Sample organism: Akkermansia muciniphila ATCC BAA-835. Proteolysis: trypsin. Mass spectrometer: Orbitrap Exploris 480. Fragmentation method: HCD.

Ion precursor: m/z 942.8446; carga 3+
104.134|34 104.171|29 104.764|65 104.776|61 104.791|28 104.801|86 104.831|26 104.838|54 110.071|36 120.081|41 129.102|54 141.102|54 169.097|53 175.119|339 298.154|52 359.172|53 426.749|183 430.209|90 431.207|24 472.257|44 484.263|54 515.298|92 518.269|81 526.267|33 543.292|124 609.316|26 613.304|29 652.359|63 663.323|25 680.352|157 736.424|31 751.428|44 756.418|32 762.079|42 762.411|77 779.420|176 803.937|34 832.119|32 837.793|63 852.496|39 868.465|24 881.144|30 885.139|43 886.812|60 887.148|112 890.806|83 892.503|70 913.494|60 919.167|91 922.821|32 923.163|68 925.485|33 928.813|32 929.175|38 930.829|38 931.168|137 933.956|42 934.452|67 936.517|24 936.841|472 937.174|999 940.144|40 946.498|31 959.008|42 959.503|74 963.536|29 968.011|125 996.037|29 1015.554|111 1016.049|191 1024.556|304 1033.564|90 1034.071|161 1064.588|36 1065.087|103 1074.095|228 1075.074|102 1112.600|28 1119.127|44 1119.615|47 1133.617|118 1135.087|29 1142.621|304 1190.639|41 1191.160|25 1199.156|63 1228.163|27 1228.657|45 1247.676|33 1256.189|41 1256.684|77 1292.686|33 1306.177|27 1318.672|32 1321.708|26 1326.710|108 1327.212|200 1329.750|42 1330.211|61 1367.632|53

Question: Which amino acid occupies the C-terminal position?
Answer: R = arginine.

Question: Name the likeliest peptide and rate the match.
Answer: APFNLHVLAQEAALAALEDREHVRR [99%]

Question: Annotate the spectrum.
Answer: H immonium 110.071; F immonium 120.081; a2 141.102; b2 169.097; y1 175.119; b3-H2O 298.154; internal PFN 359.172; y6++ 426.749; b4 430.209; internal PFNL 472.257; y7++ 484.263; a5 515.298; b5-NH3 526.267; b5 543.292; internal PFNLH 609.316; a6 652.359; b6-NH3 663.323; b6 680.352; a7 751.428; b7 779.420; y14++ 803.937; y22+++ 837.793; y6 852.496; y15++ 868.465; y23+++ 886.812; y23+++ M+1 887.148; b8 892.503; y24+++ 919.167; p-H2O+++ 936.841; p-NH3+++ 937.174; y17-H2O++ 959.008; y17-NH3++ 959.503; b9 963.536; y17++ 968.011; y18-H2O++ 1015.554; y18-NH3++ 1016.049; y18++ 1024.556; y19-H2O++ 1065.087; y19++ 1074.095; y20-H2O++ 1133.617; y20++ 1142.621; y21-NH3++ 1190.639; y21++ 1199.156; y22-NH3++ 1247.676; y22++ 1256.189; y22++ M+1 1256.684; b24++ 1326.710; b24++ M+1 1327.212